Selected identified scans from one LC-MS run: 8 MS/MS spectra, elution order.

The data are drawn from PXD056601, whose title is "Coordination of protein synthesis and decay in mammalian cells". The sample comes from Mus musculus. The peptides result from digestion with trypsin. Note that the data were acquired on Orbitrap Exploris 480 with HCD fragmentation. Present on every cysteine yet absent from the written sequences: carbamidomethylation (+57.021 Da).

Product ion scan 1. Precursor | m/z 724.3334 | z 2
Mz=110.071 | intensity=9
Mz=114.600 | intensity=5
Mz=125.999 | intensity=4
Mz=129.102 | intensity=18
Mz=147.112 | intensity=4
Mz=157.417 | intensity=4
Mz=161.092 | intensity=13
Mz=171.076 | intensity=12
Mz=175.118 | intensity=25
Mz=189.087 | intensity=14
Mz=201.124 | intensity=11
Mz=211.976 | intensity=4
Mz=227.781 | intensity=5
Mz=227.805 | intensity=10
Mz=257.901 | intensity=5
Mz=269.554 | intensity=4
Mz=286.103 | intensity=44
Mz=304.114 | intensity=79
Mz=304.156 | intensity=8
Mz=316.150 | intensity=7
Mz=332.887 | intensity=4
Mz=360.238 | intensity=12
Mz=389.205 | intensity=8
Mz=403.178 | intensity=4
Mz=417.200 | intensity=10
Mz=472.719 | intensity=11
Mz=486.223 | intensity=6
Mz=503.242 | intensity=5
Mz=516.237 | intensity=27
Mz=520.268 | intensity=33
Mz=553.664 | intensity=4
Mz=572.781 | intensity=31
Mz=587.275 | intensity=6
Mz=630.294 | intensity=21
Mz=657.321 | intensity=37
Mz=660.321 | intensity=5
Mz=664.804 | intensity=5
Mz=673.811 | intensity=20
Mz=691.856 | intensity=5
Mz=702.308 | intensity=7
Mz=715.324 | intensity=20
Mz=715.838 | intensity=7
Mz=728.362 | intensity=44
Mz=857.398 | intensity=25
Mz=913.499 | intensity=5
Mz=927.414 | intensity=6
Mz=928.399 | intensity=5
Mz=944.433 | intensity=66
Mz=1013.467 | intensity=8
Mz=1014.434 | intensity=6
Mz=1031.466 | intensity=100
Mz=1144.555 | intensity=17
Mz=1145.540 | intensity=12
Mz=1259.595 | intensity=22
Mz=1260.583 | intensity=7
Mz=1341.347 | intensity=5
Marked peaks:
175.118,y1 +R
360.238,y3 +GK
520.268,y4 +C
657.321,y5 +H
728.362,y6 +A
857.398,y7 +E
944.433,y8 +S
472.719,y8^2+
1031.466,y9 +S
516.237,y9^2+
1144.555,y10 +L
572.781,y10^2+
1259.595,y11 +D
630.294,y11^2+
673.811,y12^2+ +S
189.087,b2 +TS
304.114,b3 +D
417.200,b4 +L
928.399,b9
503.242,y4-NH3
927.414,y8-NH3
1013.467,y9-H2O
1014.434,y9-NH3
664.804,y12-H2O^2+
171.076,b2-H2O
286.103,b3-H2O
486.223,b5-H2O
161.092,a2
389.205,a4
715.324,precursor-H2O^2+
201.124,LS internal
316.150,SDL internal
110.071,imm H
Peptide call: TSDLSSEAHCGKR
Reliability: 0.99
Lower-ranked matches: none found
Theoretical neutral mass: 1446.6521 Da
Share of listed intensity explained: 84%
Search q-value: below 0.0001

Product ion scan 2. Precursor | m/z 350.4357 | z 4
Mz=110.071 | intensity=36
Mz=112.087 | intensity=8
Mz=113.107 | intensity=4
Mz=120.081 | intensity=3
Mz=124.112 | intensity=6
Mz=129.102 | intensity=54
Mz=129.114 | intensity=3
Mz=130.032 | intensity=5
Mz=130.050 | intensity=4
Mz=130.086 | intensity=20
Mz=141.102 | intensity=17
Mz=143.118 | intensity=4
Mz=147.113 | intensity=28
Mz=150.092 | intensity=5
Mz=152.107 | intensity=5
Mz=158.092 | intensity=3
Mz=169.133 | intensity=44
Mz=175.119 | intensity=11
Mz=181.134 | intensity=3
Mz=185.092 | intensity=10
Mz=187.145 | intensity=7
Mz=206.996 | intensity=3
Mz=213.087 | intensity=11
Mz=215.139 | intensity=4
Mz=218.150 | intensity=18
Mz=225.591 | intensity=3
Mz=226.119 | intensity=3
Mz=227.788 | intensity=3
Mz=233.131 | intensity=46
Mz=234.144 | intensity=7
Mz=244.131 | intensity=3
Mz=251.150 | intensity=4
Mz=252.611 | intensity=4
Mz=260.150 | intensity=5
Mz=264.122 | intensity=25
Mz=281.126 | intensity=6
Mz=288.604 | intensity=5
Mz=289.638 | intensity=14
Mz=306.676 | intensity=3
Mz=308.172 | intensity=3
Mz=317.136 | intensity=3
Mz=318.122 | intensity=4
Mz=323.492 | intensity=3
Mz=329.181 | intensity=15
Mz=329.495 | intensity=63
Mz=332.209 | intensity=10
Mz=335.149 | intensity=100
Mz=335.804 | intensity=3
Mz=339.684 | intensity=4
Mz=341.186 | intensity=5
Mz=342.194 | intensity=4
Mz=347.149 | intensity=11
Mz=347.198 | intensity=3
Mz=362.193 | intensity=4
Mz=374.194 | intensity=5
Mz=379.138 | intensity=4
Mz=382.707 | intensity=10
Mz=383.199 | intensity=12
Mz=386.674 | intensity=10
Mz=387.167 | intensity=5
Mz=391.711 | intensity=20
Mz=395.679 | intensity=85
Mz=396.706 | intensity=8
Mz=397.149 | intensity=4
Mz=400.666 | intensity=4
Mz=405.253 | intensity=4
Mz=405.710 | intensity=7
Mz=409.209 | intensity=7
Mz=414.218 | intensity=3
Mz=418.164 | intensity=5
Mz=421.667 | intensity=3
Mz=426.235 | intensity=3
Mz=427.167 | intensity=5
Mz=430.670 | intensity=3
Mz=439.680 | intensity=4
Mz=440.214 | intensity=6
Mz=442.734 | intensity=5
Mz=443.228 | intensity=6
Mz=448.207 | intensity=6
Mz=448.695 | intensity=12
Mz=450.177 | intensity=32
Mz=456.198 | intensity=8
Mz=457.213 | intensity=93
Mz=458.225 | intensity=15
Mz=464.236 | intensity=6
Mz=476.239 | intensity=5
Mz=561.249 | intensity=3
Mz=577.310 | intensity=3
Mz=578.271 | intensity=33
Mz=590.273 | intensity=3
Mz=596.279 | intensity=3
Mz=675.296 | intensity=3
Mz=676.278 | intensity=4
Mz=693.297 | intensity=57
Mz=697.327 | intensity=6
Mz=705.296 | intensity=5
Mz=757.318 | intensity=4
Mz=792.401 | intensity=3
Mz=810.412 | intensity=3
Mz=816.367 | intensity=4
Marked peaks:
147.113,y1 +K
218.150,y2 +A
347.198,y3 +E
476.239,y4 +E
215.139,b2 +LT
362.193,b6^2+
810.412,b7 +S
405.710,b7^2+
129.102,y1-H2O
130.086,y1-NH3
329.181,y3-H2O
458.225,y4-H2O
577.310,b5-H2O
792.401,b7-H2O
396.706,b7-H2O^2+
187.145,a2
110.071,imm H
Peptide call: LTDKHQSIEEAK
Reliability: 0.90
Lower-ranked matches: none found
Theoretical neutral mass: 1397.7151 Da
Share of listed intensity explained: 19%
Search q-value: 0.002
Organism: Mus musculus

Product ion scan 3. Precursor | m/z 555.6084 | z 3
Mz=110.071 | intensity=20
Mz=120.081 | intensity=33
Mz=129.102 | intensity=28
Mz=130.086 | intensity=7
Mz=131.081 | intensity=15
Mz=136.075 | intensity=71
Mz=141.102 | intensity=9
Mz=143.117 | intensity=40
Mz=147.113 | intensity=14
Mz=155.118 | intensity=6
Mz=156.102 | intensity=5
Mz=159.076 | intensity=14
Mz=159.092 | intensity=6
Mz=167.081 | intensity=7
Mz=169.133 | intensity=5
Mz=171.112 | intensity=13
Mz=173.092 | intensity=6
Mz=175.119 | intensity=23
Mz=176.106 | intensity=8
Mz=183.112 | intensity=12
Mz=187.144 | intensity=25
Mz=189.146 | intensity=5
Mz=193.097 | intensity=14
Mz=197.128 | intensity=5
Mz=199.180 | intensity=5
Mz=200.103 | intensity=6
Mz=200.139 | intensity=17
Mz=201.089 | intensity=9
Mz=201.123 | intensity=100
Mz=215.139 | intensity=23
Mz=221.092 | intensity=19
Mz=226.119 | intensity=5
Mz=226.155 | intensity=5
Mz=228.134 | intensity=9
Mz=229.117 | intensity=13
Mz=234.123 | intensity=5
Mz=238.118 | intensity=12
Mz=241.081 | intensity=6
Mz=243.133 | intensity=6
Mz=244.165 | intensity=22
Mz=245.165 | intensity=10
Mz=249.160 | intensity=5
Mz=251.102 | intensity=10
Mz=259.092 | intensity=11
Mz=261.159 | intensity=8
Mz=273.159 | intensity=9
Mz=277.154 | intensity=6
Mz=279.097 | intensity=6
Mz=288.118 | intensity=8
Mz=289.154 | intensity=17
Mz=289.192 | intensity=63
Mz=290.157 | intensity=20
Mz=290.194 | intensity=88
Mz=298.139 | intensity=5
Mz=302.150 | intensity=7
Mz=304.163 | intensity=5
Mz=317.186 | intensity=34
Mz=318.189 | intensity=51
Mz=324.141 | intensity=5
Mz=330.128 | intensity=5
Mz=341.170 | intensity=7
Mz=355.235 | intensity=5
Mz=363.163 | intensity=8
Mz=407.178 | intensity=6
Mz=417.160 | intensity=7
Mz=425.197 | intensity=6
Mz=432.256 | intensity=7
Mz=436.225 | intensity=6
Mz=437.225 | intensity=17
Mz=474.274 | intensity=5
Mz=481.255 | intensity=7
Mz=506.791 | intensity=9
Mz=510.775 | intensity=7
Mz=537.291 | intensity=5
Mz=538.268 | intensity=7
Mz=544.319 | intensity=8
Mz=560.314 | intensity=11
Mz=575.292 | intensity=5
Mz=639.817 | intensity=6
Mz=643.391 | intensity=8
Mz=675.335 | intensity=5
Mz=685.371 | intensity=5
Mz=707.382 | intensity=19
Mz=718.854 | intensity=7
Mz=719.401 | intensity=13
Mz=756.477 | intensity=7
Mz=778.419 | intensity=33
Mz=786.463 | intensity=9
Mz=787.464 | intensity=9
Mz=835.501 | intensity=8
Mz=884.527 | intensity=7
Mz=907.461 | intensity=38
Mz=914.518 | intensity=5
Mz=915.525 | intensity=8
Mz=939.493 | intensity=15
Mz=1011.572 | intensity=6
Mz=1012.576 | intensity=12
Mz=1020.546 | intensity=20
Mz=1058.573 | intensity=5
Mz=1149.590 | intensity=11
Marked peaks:
175.119,y1 +R
304.163,y2 +E
432.256,y3 +K
560.314,y4 +Q
707.382,y5 +F
778.419,y6 +A
907.461,y7 +E
1020.546,y8 +L
510.775,y8^2+
1149.590,y9 +E
575.292,y9^2+
639.817,y10^2+ +E
675.335,y11^2+ +A
718.854,y12^2+ +S
229.117,b2 +DL
298.139,b3-H2O
201.123,a2
288.118,SAE internal
330.128,AEE internal
417.160,SAEE internal
120.081,imm F
Peptide call: DLSAEELEAFQKER
Reliability: 0.99
Lower-ranked matches: none found
Theoretical neutral mass: 1663.8053 Da
Share of listed intensity explained: 26%
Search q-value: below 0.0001
Organism: Mus musculus

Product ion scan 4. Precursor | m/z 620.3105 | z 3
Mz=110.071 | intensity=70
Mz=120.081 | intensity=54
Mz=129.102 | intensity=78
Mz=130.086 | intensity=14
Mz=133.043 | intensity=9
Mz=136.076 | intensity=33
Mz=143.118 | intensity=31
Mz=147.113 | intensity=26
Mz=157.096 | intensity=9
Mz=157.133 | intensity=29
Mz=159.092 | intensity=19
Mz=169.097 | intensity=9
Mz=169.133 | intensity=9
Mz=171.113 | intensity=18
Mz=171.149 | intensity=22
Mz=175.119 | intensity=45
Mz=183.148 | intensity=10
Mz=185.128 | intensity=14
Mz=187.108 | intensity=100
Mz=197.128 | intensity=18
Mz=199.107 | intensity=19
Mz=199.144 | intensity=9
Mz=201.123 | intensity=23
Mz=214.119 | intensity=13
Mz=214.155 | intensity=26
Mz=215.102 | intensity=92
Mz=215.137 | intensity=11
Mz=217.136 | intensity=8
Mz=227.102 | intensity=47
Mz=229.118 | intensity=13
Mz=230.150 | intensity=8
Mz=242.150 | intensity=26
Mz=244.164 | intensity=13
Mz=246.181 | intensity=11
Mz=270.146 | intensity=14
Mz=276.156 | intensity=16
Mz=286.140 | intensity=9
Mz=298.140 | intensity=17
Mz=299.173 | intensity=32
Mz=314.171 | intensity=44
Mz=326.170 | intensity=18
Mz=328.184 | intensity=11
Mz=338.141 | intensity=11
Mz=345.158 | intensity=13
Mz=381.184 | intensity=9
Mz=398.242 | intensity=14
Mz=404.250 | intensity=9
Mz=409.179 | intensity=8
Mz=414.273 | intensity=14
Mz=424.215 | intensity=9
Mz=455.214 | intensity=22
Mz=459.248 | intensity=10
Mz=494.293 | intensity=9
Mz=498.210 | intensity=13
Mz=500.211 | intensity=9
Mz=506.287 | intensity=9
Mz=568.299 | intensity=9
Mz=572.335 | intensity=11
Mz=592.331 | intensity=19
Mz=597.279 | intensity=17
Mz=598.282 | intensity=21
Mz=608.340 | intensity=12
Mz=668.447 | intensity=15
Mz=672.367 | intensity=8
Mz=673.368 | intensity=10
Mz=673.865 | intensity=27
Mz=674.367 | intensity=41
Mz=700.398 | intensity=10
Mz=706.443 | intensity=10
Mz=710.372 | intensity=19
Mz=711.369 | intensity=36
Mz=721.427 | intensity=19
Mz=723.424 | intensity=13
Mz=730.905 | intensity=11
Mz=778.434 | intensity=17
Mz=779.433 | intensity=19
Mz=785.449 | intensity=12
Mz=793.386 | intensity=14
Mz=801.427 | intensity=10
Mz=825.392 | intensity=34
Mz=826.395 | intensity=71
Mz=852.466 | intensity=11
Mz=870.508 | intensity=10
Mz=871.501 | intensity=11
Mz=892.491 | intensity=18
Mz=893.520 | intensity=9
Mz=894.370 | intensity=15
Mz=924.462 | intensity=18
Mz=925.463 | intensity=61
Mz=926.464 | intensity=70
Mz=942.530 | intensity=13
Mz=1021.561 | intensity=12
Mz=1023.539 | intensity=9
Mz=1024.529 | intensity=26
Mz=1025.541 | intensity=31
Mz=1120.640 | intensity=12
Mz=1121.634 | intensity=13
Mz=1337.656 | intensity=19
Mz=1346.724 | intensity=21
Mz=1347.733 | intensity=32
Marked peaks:
147.113,y1 +K
246.181,y2 +V
494.293,y4 +FT
608.340,y5 +N
721.427,y6 +L
852.466,y7 +M
1337.656,y11
185.128,b2 +LA
314.171,b3 +E
894.370,b8
129.102,y1-H2O
130.086,y1-NH3
157.133,a2
110.071,imm H
120.081,imm F
133.043,imm C(cam)
Peptide call: LAEAHPDCLMLNFTVK
Reliability: 0.99
Lower-ranked matches: none found
Theoretical neutral mass: 1857.9117 Da
Share of listed intensity explained: 20%
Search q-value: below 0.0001
Organism: Mus musculus
Probable co-eluting peptide: DVVVDLVCYR (2+, m/z 619.32): y1 175.119, b2 215.102, y3 498.210, y4 597.279, y6 825.392, y7 924.462

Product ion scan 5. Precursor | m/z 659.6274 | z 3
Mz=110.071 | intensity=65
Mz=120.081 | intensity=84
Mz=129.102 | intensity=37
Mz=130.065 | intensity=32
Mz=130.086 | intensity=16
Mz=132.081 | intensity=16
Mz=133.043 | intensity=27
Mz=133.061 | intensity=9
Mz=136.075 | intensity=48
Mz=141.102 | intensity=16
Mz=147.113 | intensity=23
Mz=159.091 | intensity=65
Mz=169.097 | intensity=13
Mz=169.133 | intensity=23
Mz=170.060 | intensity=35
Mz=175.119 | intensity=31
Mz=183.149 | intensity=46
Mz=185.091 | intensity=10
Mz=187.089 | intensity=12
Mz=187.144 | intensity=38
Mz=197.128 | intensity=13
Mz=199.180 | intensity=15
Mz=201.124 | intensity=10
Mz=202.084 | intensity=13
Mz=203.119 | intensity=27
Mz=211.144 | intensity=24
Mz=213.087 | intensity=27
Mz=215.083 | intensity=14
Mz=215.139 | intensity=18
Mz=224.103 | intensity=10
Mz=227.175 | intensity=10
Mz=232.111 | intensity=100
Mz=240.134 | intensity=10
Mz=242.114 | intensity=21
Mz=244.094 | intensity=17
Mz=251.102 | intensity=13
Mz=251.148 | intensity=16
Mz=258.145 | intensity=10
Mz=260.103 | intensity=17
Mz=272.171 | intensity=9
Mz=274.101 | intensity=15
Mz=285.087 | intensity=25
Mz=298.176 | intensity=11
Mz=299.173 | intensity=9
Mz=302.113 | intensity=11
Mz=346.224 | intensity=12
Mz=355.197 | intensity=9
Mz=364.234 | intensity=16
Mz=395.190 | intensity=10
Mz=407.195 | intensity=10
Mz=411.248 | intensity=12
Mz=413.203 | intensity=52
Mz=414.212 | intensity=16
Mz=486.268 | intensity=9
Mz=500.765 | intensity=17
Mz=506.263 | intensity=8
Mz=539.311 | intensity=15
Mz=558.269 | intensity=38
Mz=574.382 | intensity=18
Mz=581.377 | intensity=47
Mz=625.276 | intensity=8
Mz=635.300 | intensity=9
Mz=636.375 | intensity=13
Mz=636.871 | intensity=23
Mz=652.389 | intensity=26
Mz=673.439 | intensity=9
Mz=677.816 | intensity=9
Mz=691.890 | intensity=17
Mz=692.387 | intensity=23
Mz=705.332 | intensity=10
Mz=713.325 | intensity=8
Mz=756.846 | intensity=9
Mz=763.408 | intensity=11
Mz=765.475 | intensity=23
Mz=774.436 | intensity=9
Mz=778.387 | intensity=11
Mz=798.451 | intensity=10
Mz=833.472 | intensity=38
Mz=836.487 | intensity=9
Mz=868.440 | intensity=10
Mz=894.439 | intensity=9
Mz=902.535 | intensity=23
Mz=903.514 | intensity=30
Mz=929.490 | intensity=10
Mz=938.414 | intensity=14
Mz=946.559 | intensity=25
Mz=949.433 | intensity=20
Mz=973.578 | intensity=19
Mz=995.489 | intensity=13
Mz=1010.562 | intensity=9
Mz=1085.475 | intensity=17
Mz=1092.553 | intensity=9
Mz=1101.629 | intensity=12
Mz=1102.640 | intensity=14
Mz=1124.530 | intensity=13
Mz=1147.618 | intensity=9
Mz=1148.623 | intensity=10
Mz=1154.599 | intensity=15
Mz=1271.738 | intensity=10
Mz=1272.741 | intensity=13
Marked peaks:
147.113,y1 +K
407.195,y3 +ME
506.263,y4 +V
635.300,y5 +E
894.439,y7 +MK
995.489,y8 +T
1124.530,y9 +E
677.816,y11^2+ +TE
713.325,y12^2+ +A
756.846,y13^2+ +S
302.113,b2 +WD
129.102,y1-H2O
130.086,y1-NH3
258.145,y2-H2O
136.075,imm Y
159.091,imm W
Peptide call: WDYSATEETMKEVMEK
Reliability: 0.90
Lower-ranked matches: none found
Theoretical neutral mass: 1975.8543 Da
Share of listed intensity explained: 15%
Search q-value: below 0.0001
Organism: Mus musculus
Probable co-eluting peptide: HLLPLVQCPTLIVHGEKDPLVPR (4+, m/z 658.63): y1 175.119, b2 251.148, y2 272.171, b3 364.234, y5 581.377, b6 673.439, y9 1010.562, y10 1147.618

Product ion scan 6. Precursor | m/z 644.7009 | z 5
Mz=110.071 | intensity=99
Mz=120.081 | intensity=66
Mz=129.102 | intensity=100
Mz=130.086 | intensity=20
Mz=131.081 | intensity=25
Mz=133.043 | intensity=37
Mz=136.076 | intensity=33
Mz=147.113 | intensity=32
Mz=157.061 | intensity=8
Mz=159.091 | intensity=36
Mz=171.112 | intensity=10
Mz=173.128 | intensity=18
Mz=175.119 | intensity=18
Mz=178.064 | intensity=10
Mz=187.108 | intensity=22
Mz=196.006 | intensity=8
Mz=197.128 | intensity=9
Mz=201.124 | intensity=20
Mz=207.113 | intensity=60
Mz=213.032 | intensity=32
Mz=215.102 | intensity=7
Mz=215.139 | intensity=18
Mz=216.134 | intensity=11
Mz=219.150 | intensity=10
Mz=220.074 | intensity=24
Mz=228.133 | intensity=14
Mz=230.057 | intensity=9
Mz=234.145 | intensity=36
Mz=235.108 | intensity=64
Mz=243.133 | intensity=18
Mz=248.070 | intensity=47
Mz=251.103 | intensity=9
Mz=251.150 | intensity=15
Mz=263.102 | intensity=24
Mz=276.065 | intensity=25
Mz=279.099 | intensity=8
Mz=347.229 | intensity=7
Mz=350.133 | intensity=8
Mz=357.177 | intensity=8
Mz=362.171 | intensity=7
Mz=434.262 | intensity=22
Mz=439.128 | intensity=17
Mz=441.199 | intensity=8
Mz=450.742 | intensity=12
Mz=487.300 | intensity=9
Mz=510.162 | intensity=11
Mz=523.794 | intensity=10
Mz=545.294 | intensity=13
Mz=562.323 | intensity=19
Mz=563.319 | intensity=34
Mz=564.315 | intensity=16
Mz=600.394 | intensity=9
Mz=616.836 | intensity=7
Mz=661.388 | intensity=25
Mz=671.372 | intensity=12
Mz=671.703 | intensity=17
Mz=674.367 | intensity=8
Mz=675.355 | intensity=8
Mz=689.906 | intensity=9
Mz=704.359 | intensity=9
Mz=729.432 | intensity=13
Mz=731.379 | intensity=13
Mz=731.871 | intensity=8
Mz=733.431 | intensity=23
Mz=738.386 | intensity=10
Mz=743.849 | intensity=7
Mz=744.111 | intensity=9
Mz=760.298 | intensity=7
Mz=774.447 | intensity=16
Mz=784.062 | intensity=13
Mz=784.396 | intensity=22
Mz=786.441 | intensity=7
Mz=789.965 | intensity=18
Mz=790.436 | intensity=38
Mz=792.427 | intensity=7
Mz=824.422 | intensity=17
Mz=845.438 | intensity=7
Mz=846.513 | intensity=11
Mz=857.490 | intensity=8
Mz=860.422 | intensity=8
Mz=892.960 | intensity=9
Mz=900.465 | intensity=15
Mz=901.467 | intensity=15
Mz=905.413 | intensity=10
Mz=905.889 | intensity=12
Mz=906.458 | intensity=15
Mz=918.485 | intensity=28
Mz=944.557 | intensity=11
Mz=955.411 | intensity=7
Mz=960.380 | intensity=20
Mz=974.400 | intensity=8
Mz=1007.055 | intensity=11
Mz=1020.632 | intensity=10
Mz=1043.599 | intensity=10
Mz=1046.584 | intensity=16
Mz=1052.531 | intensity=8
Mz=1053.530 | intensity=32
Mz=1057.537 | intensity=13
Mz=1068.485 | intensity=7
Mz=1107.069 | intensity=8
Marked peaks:
147.113,y1 +K
234.145,y2 +S
347.229,y3 +L
434.262,y4 +S
562.323,y5 +Q
661.388,y6 +V
790.436,y7 +E
918.485,y8 +Q
1046.584,y9 +K
523.794,y9^2+
616.836,y11^2+ +SV
674.367,y12^2+ +D
731.379,y13^2+ +N
824.422,y14^2+ +W
892.960,y15^2+ +H
1057.537,y18^2+ +DIT
1107.069,y19^2+ +V
738.386,y19^3+
784.062,y20^3+ +H
845.438,y22^3+ +AL
248.070,b2 +SC
129.102,y1-H2O
130.086,y1-NH3
216.134,y2-H2O
545.294,y5-NH3
900.465,y8-H2O
901.467,y8-NH3
450.742,y8-H2O^2+
564.315,y10-H2O^2+
230.057,b2-H2O
220.074,a2
350.133,DYA internal
357.177,QEV internal
439.128,CDY internal
510.162,CDYA internal
110.071,imm H
133.043,imm C(cam)
136.076,imm Y
159.091,imm W
784.396,y20^3+ 13C
Peptide call: SCCDYALHVDITHWNDSVKQEVQSLSK
Reliability: 0.99
Lower-ranked matches: none found
Theoretical neutral mass: 3218.4761 Da
Share of listed intensity explained: 49%
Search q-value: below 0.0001
Organism: Mus musculus

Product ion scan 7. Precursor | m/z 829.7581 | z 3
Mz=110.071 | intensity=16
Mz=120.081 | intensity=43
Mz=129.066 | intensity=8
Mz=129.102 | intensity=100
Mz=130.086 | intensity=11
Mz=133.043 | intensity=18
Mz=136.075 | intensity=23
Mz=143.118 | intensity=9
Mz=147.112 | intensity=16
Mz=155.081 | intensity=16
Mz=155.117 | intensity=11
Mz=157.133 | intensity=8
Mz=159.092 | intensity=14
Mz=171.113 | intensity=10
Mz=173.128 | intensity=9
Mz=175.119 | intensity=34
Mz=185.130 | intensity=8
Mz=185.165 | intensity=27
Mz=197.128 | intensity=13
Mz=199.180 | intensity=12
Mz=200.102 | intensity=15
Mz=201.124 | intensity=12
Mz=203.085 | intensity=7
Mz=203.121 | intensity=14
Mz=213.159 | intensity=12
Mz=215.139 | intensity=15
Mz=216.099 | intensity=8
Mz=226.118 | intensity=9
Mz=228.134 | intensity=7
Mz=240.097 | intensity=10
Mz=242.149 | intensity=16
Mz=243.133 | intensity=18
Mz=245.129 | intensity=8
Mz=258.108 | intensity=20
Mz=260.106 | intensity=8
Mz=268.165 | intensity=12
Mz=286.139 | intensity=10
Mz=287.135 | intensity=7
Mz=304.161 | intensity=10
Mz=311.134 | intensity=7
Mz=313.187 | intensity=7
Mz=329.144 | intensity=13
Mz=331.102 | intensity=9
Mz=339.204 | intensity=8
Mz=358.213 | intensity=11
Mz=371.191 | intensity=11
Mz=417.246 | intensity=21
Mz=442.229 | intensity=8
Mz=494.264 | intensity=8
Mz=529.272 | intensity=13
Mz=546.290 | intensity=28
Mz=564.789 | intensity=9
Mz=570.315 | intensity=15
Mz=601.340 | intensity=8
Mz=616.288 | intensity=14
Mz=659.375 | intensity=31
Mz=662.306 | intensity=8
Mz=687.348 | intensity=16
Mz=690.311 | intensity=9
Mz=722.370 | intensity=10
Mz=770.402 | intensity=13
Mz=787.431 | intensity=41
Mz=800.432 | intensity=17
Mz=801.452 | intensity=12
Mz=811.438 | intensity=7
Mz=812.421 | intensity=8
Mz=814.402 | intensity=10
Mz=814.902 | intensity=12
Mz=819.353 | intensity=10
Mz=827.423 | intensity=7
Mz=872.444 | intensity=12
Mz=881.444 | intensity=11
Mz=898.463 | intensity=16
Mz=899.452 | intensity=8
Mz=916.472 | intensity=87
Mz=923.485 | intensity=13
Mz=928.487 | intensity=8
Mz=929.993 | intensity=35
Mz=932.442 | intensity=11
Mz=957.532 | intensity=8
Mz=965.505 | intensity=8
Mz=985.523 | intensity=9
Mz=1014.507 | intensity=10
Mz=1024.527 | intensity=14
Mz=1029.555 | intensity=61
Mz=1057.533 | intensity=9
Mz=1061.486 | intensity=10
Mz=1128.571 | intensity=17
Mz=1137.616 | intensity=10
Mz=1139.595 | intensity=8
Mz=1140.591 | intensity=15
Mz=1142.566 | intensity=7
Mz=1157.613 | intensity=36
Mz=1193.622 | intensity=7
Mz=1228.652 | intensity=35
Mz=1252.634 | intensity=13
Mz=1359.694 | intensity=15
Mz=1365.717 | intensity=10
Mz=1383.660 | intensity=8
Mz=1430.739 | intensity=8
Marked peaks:
175.119,y1 +R
304.161,y2 +E
417.246,y3 +L
546.290,y4 +E
659.375,y5 +L
787.431,y6 +Q
916.472,y7 +E
1029.555,y8 +L
1157.613,y9 +Q
1228.652,y10 +A
1359.694,y11 +M
1430.739,y12 +A
687.348,b6
800.432,b7 +L
928.487,b8 +Q
1057.533,b9 +E
529.272,b9^2+
1128.571,b10 +A
564.789,b10^2+
287.135,y2-NH3
770.402,y6-NH3
898.463,y7-H2O
899.452,y7-NH3
1139.595,y9-H2O
1140.591,y9-NH3
203.121,a2
311.134,EQA-H2O internal
313.187,QAL internal
329.144,EQA internal
371.191,LQE internal
442.229,EQAL internal
Peptide call: VMKEQALQEAMAQLEQLELER
Reliability: 0.99
Lower-ranked matches: none found
Theoretical neutral mass: 2486.2509 Da
Share of listed intensity explained: 40%
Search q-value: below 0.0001
Organism: Mus musculus

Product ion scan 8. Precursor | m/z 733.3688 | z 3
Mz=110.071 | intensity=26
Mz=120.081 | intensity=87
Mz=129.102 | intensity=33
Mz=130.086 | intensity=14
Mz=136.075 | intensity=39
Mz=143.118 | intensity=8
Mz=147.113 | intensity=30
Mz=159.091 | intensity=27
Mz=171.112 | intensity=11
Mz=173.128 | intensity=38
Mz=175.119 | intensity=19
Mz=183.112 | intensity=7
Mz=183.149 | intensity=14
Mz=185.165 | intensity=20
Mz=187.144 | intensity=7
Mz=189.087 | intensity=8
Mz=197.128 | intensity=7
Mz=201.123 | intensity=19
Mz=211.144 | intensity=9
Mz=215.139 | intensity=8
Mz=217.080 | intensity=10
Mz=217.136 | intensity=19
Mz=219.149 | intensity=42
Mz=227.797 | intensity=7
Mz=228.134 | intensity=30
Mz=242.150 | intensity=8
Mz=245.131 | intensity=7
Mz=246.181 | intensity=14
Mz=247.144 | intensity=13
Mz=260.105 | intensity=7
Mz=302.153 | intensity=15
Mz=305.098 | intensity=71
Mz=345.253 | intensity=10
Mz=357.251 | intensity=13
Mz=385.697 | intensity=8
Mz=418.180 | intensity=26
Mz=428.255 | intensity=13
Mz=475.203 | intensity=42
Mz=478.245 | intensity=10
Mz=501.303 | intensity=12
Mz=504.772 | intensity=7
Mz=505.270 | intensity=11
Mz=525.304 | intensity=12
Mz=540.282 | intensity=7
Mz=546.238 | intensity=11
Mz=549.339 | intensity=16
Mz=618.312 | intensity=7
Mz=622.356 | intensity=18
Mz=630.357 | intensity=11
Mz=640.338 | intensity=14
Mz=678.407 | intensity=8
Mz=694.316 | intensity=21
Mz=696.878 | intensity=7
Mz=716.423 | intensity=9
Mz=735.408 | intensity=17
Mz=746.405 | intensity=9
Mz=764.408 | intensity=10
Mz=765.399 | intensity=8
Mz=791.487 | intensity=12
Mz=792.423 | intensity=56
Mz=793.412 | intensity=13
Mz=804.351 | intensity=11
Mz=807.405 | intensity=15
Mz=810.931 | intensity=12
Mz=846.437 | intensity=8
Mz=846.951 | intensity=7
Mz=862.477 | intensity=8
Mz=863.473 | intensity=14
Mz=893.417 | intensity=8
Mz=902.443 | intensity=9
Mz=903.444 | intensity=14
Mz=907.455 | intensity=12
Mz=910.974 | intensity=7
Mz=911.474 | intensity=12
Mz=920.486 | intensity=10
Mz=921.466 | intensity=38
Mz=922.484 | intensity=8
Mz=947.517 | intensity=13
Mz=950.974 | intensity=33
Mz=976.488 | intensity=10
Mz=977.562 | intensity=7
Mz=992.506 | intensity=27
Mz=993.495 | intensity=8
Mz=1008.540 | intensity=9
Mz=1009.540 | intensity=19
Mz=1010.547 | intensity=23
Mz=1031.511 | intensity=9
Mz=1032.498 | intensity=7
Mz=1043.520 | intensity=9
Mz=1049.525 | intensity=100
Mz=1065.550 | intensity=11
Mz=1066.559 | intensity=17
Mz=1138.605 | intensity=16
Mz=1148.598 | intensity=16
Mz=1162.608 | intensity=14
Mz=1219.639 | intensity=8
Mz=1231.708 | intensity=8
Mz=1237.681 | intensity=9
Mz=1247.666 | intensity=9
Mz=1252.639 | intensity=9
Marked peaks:
175.119,y1 +R
478.245,y4 +MTA
694.316,y6 +TD
807.405,y7 +L
920.486,y8 +I
1049.525,y9 +E
1148.598,y10 +V
1247.666,y11 +V
810.931,y15^2+
976.488,y18^2+ +SED
247.144,b2 +VF
1031.511,y9-H2O
1032.498,b10-H2O
219.149,a2
120.081,imm F
Peptide call: VFSEDGTSKVVEILTDMTAR
Reliability: 0.99
Lower-ranked matches: none found
Theoretical neutral mass: 2197.0936 Da
Share of listed intensity explained: 23%
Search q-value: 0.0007
Organism: Mus musculus
Probable co-eluting peptide: MQAAATLTEVANGIESLGVKPDLPPPPSK (4+, m/z 733.64): y1 147.113, b2 260.105, y5 525.304, y6 622.356, y9 947.517, y12 1231.708